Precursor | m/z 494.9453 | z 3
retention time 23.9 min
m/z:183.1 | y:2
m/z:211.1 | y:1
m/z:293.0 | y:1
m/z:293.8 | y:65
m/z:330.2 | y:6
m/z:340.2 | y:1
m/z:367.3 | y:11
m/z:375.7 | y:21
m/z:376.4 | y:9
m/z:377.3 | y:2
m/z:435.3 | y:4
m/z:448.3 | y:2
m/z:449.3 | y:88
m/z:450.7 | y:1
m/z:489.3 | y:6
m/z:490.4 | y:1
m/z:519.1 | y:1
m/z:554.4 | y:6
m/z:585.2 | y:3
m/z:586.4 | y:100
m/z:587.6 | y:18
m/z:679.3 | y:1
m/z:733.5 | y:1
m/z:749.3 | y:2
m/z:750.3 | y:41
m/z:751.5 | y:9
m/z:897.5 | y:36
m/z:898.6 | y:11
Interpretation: (tmt)-SAMC(cam)AFPIK(tmt) (99%)
Modified residues: a TMT 6/10/11-plex tag on the N-terminus, carbamidomethylation on C4 and a TMT 6/10/11-plex tag on K9
Elemental formula: C61[13C]8H113N13[15N]2O16S2
Monoisotopic mass: 1481.8140 Da
Cleavages seen: 4 of 8
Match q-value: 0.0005
Species: Homo sapiens
Measured neutral mass: 1481.814 Da
Stretches of unproven order: S1-C4, P7-I8
Marked peaks:
293.8	y3^2+
367.3	y4^2+
375.7	b5^2+
376.4	y1
377.3	y1 isotope
449.3	b6^2+
554.4	b8^2+
586.4	y3
587.6	y3 isotope
679.3	b4
733.5	y4
750.3	b5
751.5	b5 isotope
897.5	b6
898.6	b6 isotope

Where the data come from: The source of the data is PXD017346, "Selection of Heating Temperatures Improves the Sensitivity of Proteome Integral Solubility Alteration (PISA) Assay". The sample comes from Homo sapiens. Sample details: material: cell line lysate. Digested with trypsin. MS instrument: Orbitrap Fusion | fragmentation: CID. MS2 resolution: low (0.5 m/z tolerance).